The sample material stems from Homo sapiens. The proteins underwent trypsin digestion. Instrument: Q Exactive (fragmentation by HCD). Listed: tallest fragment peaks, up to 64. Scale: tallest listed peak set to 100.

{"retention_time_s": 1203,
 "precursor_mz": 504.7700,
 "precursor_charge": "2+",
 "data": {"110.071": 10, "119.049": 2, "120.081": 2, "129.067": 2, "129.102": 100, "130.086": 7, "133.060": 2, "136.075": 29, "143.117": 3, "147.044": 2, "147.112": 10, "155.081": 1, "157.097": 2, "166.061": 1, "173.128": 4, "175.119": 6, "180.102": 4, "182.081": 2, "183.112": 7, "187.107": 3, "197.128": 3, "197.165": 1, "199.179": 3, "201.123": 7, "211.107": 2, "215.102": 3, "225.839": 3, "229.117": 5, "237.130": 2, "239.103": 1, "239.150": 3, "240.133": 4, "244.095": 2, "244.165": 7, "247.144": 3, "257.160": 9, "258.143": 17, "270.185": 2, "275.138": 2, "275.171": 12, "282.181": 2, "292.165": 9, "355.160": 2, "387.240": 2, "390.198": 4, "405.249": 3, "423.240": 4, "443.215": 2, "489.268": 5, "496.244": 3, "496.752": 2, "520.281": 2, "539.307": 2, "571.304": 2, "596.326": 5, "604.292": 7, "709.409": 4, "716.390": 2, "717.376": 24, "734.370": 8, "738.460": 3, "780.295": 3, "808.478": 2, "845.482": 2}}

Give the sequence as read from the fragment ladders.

The precursor, m/z 504.7700 with charge state 2+, has neutral mass 1007.525 Da.

y series from the C-terminal end, starting value H2O + H+ (19.018):
y1 147.112: +128.094 = K
y2 275.171: +128.059 = Q
y3 390.198: +115.027 = D
y4 489.268: +99.070 = V
y5 604.292: +115.024 = tentatively D
y6 717.376: +113.084 = L/I
Delta (MH+ - last y): 291.16 = possibly K + Y (order not shown)

Take a proton (1.007) as the start and read the b series from the N-terminus:
b2 292.165: +291.158 = possibly K + Y (order not shown)
b3 405.249: +113.084 = L/I
b4 520.281: +115.032 = tentatively D
b6 734.370: +214.089 = possibly D + V (order not shown)
From the last b ion to the whole peptide (MH+, less water): 256.15 = possibly K + Q (order not shown)

Sequence with mass gaps: (291.158 Da)L(115.032 Da)VDQK. Each L may be isoleucine.

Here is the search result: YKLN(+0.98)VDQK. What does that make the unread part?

291.158: YK, 291.158 by calculation
115.032: N(+0.98), 115.027 by calculation
The peptide's calculated mass is 1007.529 Da.

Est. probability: 99%
Identified fragments:
m/z 147.112: y1
m/z 275.171: y2
m/z 390.198: y3
m/z 489.268: y4
m/z 604.292: y5
m/z 717.376: y6
m/z 423.240: y7(2+)
m/z 292.165: b2
m/z 405.249: b3
m/z 520.281: b4
m/z 734.370: b6
m/z 129.102: y1-H2O
m/z 130.086: y1-NH3
m/z 257.160: y2-H2O
m/z 258.143: y2-NH3
m/z 275.138: b2-NH3
m/z 387.240: b3-H2O
m/z 443.215: int LN(+0.98)VD
m/z 136.075: imm(Y)